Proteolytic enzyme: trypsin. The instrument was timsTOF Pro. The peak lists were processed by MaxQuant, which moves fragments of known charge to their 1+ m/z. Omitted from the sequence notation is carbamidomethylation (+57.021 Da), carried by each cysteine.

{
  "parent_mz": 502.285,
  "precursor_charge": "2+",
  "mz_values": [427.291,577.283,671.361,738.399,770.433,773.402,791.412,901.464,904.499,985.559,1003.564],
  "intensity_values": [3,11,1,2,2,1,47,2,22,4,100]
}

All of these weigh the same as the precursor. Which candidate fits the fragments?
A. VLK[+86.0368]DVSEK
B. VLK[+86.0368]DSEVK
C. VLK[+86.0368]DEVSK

It's C: VLK[+86.0368]DEVSK.

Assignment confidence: very likely
Assignments:
b3: 427.291
y5: 577.283
b5: 671.361
b6: 770.433
y6-H2O: 773.402
y6: 791.412
y7: 904.499
parent: 1003.564